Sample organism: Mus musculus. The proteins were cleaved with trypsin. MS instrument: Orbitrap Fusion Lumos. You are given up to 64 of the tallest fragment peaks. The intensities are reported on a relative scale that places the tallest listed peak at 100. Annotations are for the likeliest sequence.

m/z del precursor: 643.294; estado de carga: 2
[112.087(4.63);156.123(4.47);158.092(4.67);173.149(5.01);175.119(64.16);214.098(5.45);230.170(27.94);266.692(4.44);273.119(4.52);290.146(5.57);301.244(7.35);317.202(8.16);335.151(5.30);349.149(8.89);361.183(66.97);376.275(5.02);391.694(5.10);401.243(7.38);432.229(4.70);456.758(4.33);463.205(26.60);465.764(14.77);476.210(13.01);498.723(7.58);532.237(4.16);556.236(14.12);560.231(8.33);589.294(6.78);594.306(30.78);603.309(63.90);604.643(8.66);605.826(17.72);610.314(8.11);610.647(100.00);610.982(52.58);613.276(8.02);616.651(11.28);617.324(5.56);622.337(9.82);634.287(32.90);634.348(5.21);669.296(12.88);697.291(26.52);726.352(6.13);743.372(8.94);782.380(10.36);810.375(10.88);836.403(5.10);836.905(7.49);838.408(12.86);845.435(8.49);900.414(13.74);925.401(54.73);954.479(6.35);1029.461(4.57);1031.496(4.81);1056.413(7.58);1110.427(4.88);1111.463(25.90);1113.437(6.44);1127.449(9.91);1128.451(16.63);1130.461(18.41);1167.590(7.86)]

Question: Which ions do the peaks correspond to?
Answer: 112.087 R-NH3 immonium, 158.092 y1-NH3, 175.119 y1, 230.170 tag ion, 273.119 y2-NH3, 290.146 y2, 317.202 b1, 361.183 y3, 463.205 b5 2+, 476.210 y4, 498.723 b6 2+, 532.237 a2, 556.236 b7 2+, 560.231 b2, 589.294 y5, 594.306 precursor-H3PO4 2+, 634.287 precursor-H2O 2+, 669.296 a3, 697.291 b3, 726.352 y6, 782.380 a4, 810.375 b4, 925.401 b5, 1111.463 b7

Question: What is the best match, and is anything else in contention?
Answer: [TMT6plex]-SY[Phospho]HIDADR
How sure: almost certain
Lower-ranked matches: nothing close

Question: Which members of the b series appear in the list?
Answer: b1, b2, b3, b4, b5, b6 and b7.

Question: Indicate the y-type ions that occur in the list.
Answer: y1, y2, y3, y4, y5 and y6.

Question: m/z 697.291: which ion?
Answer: m/z 697.291 is identified as b3, representing the first 3 residues (SYH), charge 1+.

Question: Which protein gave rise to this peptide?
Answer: AMP deaminase 1 (Ampd1, Q3V1D3), residues 320 to 327.